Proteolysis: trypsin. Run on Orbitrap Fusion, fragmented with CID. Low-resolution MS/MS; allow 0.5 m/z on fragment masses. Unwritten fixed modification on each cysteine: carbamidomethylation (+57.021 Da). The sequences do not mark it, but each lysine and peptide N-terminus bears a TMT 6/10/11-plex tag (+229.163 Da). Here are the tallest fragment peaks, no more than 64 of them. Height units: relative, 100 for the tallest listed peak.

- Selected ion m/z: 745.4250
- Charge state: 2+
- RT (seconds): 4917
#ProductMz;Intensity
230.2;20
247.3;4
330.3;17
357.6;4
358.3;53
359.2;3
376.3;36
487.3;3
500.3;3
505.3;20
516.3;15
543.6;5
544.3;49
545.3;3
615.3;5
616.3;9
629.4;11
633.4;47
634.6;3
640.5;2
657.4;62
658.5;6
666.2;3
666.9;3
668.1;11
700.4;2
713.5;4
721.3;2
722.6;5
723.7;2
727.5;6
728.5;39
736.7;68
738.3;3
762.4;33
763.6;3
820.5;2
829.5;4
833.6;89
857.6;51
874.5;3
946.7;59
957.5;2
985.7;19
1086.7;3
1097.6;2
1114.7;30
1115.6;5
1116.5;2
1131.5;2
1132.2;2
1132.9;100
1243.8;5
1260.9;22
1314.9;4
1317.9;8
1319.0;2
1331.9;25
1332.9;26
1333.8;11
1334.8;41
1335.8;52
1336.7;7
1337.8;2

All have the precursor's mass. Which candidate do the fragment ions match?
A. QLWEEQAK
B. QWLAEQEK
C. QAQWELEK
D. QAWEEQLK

Pick B, QWLAEQEK.

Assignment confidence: firm
Peak identities: a1 at 330.3, b1 at 358.3, y1 at 376.3, y2-H2O at 487.3, y2 at 505.3, a2 at 516.3, b2 at 544.3, b2 13C at 545.3, y3-H2O at 615.3, y3-NH3 at 616.3, a3 at 629.4, y3 at 633.4, b3-NH3 at 640.5, b3 at 657.4, b3 13C at 658.5, b4 at 728.5, p-H2O²⁺ at 736.7, y4 at 762.4, y4 13C at 763.6, a5 at 829.5, y5 at 833.6, b5 at 857.6, y6 at 946.7, b6 at 985.7, a7 at 1086.7, b7-NH3 at 1097.6, b7 at 1114.7, y7 at 1132.9